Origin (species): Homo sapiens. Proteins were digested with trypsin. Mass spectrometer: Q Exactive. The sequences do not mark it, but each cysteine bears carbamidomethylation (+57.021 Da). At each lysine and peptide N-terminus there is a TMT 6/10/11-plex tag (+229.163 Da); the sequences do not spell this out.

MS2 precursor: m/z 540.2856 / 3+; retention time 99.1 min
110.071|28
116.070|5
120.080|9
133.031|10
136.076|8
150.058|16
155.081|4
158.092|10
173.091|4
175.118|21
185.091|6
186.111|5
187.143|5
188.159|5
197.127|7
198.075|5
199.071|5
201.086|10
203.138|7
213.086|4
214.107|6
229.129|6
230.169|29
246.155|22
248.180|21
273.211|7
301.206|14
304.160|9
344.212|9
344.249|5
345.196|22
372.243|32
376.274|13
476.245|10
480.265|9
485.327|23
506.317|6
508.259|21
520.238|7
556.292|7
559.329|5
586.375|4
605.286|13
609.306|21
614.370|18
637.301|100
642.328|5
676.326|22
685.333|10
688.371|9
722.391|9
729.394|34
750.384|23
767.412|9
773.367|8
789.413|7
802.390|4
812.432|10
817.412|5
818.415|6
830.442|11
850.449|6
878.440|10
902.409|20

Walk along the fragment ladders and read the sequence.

The precursor is at m/z 540.2856, its charge is 3+, and its neutral mass is 1617.835 Da.

In the y series, reading runs from the C-terminus and begins at water plus a proton (19.018):
y1 175.118: +156.100 = R
y2 246.155: +71.037 = A
y4 476.245: +230.090 = possibly E + T, or M + V (order not shown)
y5 605.286: +129.041 = E
y6 676.326: +71.040 = A
y7 789.413: +113.087 = L/I
The gap from the last y ion to the whole peptide (MH+) is 829.43, which corresponds to an unread stretch

Reading the b ions from the N-terminus, with a proton (1.007) as the start:
b1 301.206: +300.199 = A with the terminal +229.16
b2 372.243: +71.037 = A
b3 485.327: +113.084 = L/I
b4 614.370: +129.043 = E
b5 729.394: +115.024 = D
b6 830.442: +101.048 = T

So far the sequence reads AALEDTLAE[230.090]AR, with masses in place of the unread parts. Mass does not tell L from I, so L stands for either.

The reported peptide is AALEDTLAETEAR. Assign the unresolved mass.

Gap 230.090 -> TE (230.090)
Its calculated mass is 1617.841 Da, and the precursor gives 1617.835.

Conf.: 99%
Fragment annotation: y1 = 175.12, y2 = 246.16, y4 = 476.25, y5 = 605.29, y6 = 676.33, y7 = 789.41, b1 = 301.21, b2 = 372.24, b3 = 485.33, b4 = 614.37, b5 = 729.39, b6 = 830.44, y1-NH3 = 158.09, y2-NH3 = 229.13, b6-H2O = 812.43, a1 = 273.21, a2 = 344.25, a4 = 586.38, tag ion = 230.17